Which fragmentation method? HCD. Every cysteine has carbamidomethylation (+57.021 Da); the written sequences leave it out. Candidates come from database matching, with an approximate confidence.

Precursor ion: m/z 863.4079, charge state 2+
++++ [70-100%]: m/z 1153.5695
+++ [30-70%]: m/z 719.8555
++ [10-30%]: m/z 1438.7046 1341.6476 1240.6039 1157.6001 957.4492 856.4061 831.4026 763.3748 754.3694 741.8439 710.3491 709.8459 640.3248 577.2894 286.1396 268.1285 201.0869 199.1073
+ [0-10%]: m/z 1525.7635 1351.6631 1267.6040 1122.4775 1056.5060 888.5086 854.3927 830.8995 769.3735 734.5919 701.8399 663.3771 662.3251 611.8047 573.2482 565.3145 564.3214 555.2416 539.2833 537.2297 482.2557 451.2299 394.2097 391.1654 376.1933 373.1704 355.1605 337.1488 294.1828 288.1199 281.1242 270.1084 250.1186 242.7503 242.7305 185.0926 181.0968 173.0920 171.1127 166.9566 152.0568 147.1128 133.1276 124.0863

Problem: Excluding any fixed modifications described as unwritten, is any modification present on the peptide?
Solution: No modifications to list.

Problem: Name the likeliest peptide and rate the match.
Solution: AESPTSPVTSETGSTFK, probability 0.99

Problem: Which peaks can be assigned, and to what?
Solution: 1153.5695 [y11] | 719.8555 [y14(2+)] | 1240.6039 [y12] | 957.4492 [b10] | 268.1285 [internal SPT-18] | 763.3748 [y15(2+)] | 201.0869 [b2] | 1341.6476 [y13] | 1438.7046 [y14] | 754.3694 [y15-18(2+)] | 199.1073 [internal PT] | 856.4061 [y8] | 640.3248 [y6] | 577.2894 [y11(2+)] | 286.1396 [internal SPT] | 185.0926 [internal SP] | 173.0920 [a2] | 769.3735 [b8] | 181.0968 [internal PT-18] | 555.2416 [b6-18] | 1056.5060 [y10] | 539.2833 [y5] | 288.1199 [b3] | 854.3927 [precursor-18(2+)] | 270.1084 [b3-18] | 573.2482 [b6] | 611.8047 [y12-18(2+)] | 662.3251 [y13-18(2+)] | 482.2557 [y4] | 1525.7635 [y15] | 171.1127 [internal PT-28] | 294.1828 [y2] | 373.1704 [internal SPTS] | 147.1128 [y1]

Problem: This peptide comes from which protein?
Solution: A-kinase anchor protein 12 (AKAP12, Q02952), residues 281 to 297.

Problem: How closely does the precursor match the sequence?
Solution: m/z (calc) = 863.4125; error = -5.3 ppm.

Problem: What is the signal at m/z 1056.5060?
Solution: For m/z 1056.5060, the assignment is y10: the last 10 residues (VTSETGSTFK), charge 1+.